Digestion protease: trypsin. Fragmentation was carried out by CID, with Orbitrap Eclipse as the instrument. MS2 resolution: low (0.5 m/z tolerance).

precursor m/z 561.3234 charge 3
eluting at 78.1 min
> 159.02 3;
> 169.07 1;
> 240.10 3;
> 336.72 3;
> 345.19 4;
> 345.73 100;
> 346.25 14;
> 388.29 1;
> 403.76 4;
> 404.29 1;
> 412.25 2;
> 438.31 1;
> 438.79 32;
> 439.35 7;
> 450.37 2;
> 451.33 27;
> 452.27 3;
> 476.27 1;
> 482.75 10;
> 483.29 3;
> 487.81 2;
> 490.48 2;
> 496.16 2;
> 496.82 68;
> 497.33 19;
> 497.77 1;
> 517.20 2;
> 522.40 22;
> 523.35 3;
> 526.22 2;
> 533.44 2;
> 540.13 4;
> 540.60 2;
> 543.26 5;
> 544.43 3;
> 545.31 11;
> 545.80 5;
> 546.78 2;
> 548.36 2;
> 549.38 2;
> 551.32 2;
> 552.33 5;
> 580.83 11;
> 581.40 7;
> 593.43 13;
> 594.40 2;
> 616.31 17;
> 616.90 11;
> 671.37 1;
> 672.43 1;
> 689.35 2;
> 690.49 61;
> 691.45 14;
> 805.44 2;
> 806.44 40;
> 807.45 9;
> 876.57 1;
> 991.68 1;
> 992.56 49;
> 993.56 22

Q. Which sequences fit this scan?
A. {"[TMTpro]-EFPQWPAAK[TMTpro]": "99%"}

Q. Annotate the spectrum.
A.
451.33	y1
522.40	y2
593.43	y3
690.49	y4
345.73	y4^2+
876.57	y5
438.79	y5^2+
581.40	b2
806.44	b4
403.76	b4^2+
992.56	b5
496.82	b5^2+
545.31	b6^2+
580.83	b7^2+
159.02	imm(W)
452.27	y1 iso1
523.35	y2 iso1
594.40	y3 iso1
691.45	y4 iso1
807.45	b4 iso1
993.56	b5 iso1

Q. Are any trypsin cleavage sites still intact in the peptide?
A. Count: 0.

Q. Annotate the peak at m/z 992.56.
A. m/z: 992.56 | Ion: b5 | Description: the first 5 residues (EFPQW), charge 1+

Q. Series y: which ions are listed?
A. y1, y2, y3, y4 and y5.